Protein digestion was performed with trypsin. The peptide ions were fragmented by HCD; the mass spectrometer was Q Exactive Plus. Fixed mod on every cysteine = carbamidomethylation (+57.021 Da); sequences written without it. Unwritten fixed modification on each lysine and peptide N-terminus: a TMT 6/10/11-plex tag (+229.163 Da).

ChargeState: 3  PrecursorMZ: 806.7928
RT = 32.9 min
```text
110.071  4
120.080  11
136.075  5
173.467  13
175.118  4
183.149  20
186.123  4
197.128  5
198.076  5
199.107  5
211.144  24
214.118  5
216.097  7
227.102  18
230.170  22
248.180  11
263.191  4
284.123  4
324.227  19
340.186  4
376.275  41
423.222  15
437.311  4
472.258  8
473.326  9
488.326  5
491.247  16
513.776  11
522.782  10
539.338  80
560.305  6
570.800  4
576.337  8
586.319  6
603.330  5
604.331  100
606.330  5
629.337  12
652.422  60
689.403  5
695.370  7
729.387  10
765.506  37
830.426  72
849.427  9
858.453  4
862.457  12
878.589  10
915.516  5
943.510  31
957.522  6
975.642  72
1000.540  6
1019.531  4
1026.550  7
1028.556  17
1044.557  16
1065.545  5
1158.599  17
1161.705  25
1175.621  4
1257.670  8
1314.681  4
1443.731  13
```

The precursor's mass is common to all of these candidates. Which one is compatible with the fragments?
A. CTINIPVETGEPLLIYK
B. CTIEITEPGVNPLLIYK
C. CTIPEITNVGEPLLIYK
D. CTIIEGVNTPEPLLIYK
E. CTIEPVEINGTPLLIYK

Answer: C (CTIPEITNVGEPLLIYK).

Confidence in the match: 99%
Peak identities: b3 604.331, y2 539.338, b5 830.426, y6 975.642, y3 652.422, y1 376.275, y4 765.506, b6 943.510, y8 1161.705, internal IP 211.144, tag ion 230.170, internal IP-CO 183.149, internal PLL 324.227, internal PE 227.102, b8 1158.599, b2 491.247, b7 1044.557, b11 1443.731, y5 878.589, a3 576.337, b9 1257.670, internal TN 216.097, b7-H2O 1026.550, b3-H2O 586.319, internal NV 214.118, a6 915.516, internal PE-CO 199.107, y6++ 488.326, immonium Y 136.075, internal IPE 340.186, internal NV-CO 186.123, internal GEP 284.123, b10 1314.681, internal PLLI 437.311